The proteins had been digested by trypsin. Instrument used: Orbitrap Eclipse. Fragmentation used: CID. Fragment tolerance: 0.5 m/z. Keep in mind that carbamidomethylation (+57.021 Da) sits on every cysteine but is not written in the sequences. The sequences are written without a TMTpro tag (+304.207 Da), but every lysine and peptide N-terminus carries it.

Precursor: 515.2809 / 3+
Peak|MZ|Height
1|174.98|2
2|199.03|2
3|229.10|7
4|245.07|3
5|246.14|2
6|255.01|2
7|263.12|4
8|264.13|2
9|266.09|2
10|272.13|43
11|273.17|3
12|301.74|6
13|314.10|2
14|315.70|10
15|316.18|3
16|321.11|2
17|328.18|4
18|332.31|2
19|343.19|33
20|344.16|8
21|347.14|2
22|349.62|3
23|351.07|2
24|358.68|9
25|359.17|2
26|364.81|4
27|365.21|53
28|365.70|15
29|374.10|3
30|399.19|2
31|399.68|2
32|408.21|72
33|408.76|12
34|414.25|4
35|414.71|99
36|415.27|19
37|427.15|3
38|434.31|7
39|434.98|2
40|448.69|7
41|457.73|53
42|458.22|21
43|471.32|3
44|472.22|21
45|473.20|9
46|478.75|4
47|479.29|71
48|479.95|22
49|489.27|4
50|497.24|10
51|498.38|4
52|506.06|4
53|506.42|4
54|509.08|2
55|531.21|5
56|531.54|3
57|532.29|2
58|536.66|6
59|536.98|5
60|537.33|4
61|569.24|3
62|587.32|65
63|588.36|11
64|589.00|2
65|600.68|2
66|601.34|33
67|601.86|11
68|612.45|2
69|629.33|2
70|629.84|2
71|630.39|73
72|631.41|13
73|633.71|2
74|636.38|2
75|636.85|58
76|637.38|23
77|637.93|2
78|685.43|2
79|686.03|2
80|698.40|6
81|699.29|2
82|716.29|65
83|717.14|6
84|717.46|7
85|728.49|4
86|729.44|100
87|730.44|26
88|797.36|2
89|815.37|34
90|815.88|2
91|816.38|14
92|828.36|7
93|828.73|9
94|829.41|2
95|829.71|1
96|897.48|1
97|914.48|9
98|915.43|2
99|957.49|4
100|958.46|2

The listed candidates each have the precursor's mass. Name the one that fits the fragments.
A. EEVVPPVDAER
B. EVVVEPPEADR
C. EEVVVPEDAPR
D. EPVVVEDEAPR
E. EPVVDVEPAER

Answer: D
Compare the matched b and y ions: 5 for A, 5 for B, 7 for C, 17 for D and 12 for E.

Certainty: 99%
Peak annotations:
272.13,y2
315.70,b3(2+)
343.19,y3
358.68,y6(2+)
408.21,y7(2+)
414.71,b5(2+)
434.31,b1
457.73,y8(2+)
472.22,y4
473.20,y4 M+1
479.29,b6(2+)
531.21,b2
587.32,y5
588.36,y5 M+1
601.34,b8(2+)
630.39,b3
631.41,b3 M+1
636.85,b9(2+)
716.29,y6
717.14,y6 M+1
729.44,b4
730.44,b4 M+1
815.37,y7
914.48,y8
915.43,y8 M+1
957.49,b6
958.46,b6 M+1